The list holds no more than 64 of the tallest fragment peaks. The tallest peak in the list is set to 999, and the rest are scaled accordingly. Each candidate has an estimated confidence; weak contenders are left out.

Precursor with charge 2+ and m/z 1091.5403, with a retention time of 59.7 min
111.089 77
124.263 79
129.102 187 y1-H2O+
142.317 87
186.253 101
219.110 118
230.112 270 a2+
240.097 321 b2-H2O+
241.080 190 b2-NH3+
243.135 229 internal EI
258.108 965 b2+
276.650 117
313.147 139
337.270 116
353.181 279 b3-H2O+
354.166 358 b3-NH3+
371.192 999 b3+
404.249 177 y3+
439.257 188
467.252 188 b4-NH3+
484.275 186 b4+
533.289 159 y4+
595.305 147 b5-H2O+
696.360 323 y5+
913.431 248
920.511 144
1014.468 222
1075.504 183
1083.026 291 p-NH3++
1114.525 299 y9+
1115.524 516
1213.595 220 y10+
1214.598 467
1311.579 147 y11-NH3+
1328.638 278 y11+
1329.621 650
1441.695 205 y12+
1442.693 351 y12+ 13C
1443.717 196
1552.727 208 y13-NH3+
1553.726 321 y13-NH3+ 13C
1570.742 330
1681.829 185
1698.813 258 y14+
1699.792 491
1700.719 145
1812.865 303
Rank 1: QEIIEQLDVTTSEYEKEK
P(correct): 99%
Elemental formula: C94H152N22O37 | Intensity explained: 60% | Cleavages seen: 10 of 17 | Precursor neutral mass: 2181.066 Da | Peptide ends: one end was not made by the enzyme | Residues whose order the peaks leave open: Q1-E2, E5-Q6, T10-E13, K16-K18

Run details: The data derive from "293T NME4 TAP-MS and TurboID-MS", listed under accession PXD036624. Sample organism: Homo sapiens. Experimental condition: strain: HEK293T; material: cells; treatment: bait: NME4. Proteins were subjected to digestion with trypsin. The instrument in this experiment was Q Exactive HF; ions were fragmented by HCD.